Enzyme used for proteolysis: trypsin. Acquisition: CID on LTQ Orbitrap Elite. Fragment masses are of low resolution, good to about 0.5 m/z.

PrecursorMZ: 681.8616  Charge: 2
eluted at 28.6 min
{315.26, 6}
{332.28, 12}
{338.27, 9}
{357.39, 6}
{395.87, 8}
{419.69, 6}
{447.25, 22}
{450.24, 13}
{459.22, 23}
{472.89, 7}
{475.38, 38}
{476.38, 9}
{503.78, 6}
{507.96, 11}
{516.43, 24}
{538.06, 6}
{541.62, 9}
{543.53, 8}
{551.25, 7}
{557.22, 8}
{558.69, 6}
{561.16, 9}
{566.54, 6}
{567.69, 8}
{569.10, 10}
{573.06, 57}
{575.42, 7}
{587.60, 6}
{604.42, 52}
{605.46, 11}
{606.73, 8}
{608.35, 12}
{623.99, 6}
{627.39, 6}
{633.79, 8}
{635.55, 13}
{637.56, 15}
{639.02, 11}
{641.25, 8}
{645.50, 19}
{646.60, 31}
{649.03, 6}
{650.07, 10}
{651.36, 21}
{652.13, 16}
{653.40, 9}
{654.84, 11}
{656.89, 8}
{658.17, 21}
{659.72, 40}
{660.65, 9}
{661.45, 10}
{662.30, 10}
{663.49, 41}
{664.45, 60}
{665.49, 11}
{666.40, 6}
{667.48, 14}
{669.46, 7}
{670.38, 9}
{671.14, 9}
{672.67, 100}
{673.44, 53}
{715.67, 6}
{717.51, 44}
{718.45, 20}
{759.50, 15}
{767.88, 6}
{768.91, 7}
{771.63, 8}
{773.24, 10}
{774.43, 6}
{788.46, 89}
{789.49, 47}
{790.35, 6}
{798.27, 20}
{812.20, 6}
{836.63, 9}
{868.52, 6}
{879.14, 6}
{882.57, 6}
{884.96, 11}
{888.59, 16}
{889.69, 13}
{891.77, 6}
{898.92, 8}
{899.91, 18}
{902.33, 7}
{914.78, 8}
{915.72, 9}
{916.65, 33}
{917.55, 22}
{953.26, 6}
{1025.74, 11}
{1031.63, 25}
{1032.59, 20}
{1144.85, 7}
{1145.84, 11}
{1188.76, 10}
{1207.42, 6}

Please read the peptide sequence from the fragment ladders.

The uncharged mass of the precursor at m/z 681.8616 (2+) is 1361.709 Da.

Stepping through the y ions from the C-terminus, beginning from water plus a proton (19.018):
y2 338.27: +319.25 = tentatively R + Y, order unknown
y3 475.38: +137.11 = H
y4 604.42: +129.04 = E
y5 717.51: +113.09 = L/I
y6 788.46: +70.95 = A
y7 916.65: +128.19 = K/Q
y8 1031.63: +114.98 = D
y9 1144.85: +113.22 = L/I
Last y ion to MH+: 217.87 = tentatively A + F, or A + M(+15.99), or M + S, order unknown

b ladder from the N-terminus, baseline proton = 1.007:
b? 332.28: +331.27 = a gap, left open
b? 447.25: +114.97 = D
b? 575.42: +128.17 = K/Q
b? 759.50: +184.08 = tentatively A + L/I, or P + S, order unknown
b? 888.59: +129.09 = E
b? 1025.74: +137.15 = H
b? 1188.76: +163.02 = Y
The last b ion falls 155.95 short of MH+ minus water, which corresponds to R

Result: [gap 217.87]LD(K/Q)ALEHYR, incomplete where a mass is shown. Leu and Ile weigh the same, so both are written L.

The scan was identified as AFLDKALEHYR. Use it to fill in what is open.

217.87: AF, 218.106 by calculation
Total: 1361.709 Da calculated, 1361.709 Da from the precursor.

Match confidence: 99%
Fragment annotation:
mz,ion
672.67,p-18(2+)
788.46,y6
573.06,y9(2+)
604.42,y4
789.49,y6 M+1
717.51,y5
475.38,y3
916.65,y7
646.60,y10(2+) or b6
1031.63,y8
516.43,y8(2+)
447.25,b4
917.55,y7 M+1
718.45,y5 M+1
1032.59,y8 M+1
888.59,b8
759.50,b7
332.28,b3
605.46,y4 M+1
1025.74,b9
1188.76,b10
476.38,y3 M+1
338.27,y2
575.42,b5
1144.85,y9